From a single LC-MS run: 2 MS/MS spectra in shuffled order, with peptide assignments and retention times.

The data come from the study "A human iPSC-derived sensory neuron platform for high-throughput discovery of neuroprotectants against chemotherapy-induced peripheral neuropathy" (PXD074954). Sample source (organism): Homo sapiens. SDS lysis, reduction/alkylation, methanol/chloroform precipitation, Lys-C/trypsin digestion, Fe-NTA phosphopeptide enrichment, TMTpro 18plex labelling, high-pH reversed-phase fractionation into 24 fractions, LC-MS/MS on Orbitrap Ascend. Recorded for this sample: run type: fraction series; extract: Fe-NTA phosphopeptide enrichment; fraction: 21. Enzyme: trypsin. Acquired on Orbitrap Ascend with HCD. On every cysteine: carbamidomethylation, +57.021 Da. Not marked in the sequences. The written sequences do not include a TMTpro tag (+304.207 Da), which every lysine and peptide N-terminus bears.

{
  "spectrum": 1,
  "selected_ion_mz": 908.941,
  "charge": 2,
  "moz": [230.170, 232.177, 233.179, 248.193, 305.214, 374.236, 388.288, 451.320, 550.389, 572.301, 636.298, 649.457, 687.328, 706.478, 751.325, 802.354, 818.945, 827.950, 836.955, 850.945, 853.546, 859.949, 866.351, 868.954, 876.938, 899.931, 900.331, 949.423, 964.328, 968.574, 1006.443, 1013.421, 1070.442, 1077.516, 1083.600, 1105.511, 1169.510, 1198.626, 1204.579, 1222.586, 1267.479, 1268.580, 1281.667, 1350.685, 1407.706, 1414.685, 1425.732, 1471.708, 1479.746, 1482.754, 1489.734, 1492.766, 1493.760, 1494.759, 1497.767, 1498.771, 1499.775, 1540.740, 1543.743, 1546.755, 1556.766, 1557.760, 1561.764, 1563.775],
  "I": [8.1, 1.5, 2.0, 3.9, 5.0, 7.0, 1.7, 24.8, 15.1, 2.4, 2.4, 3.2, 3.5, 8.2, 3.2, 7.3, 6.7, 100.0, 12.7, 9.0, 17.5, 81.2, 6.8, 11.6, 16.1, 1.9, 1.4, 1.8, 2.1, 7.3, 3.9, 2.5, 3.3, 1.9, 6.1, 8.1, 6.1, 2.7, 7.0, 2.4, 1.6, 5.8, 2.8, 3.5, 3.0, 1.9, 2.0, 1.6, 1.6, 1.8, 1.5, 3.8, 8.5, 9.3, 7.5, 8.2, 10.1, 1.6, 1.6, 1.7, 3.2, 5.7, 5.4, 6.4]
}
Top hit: S[+79.9663]M[+15.9949]DDDFGVVK (99%)
Peak labels: y(1) = 451.320, y(2) = 550.389, y(3) = 649.457, y(4) = 706.478, y(5) = 853.546, y(6) = 968.574, y(7) = 1083.600, y(8) = 1198.626, b(5) = 964.328, b(8) = 1267.479, y(9)-CH4SO = 1281.667, b(3)-H3PO4 = 636.298, b(4)-H3PO4 = 751.325, b(5)-H3PO4 = 866.351, b(5)-CH4SO = 900.331, b(6)-H3PO4 = 1013.421, b(7)-H3PO4 = 1070.442, b(8)-H3PO4 = 1169.510, b(9)-H3PO4 = 1268.580, parent-H3PO4²⁺ = 859.949, parent-CH4SO²⁺ = 876.938, parent-H2O²⁺ = 899.931, tag ion = 305.214
RT (min): 48.8

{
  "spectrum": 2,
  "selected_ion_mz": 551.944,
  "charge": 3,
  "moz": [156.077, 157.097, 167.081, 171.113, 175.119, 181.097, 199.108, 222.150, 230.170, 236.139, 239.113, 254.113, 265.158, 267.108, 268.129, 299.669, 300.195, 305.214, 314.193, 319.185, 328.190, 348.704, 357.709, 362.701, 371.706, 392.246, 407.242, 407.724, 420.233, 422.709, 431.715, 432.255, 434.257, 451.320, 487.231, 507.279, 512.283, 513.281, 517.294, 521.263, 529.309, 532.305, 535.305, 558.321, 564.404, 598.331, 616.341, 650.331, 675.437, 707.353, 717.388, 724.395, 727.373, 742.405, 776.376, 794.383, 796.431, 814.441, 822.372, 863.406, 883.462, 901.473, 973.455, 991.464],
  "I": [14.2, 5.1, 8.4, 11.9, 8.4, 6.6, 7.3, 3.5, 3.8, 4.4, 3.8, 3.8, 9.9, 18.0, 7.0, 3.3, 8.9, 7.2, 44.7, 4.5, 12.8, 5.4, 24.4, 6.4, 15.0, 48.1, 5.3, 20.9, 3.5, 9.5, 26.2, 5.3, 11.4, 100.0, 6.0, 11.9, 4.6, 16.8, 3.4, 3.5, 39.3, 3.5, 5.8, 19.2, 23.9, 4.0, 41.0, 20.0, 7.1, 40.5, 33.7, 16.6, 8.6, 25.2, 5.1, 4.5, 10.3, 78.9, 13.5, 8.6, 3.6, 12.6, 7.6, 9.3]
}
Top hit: SPS[+79.9663]PSPTSPGSLR (98%)
Peak labels: y(1) = 175.119, y(4) = 432.255, y(5) = 529.309, y(5)²⁺ = 265.158, y(6) = 616.341, y(7) = 717.388, y(8) = 814.441, y(8)²⁺ = 407.724, y(9) = 901.473, b(1) = 392.246, y(5)-NH3 = 512.283, y(6)-H2O = 598.331, y(6)-H2O²⁺ = 299.669, y(8)-H2O = 796.431, y(9)-H2O = 883.462, b(3)-H3PO4 = 558.321, b(5)-H3PO4 = 742.405, b(5)-H2O = 822.372, tag ion = 305.214
RT (min): 35.1